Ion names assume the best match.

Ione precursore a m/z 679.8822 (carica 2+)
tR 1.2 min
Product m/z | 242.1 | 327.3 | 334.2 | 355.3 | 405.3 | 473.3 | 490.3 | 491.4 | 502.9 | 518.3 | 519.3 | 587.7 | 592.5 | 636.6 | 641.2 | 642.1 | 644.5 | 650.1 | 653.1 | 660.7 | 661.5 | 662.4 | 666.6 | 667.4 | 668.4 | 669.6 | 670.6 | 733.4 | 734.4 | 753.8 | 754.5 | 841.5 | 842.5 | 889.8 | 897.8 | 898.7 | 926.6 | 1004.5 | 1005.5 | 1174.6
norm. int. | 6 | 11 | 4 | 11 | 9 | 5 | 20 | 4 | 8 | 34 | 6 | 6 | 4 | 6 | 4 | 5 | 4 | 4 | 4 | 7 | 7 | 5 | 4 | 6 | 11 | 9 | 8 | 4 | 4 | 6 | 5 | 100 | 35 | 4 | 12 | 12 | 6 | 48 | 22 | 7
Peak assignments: 242.1 [b3], 327.3 [a4], 355.3 [b4], 490.3 [a5], 502.9 [y8^2], 518.3 [b5], 519.3 [b5 13C], 644.5 [y11^2], 841.5 [y7], 842.5 [y7 13C], 1004.5 [y8], 1005.5 [y8 13C], 1174.6 [y10]
ID: ALGLYPDEVILR (confidence 90%)
Mods: none
Molecular formula: C63H103N15O18
Mass error: -7.9 ppm
Intensity explained: 66%
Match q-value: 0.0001
Observed mass: 1357.750 Da

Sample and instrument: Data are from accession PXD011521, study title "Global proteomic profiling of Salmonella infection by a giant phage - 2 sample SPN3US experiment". Digestion was done with trypsin. Instrument | LTQ Orbitrap Velos. Fragments were measured at unit resolution, so match them within 0.5 m/z.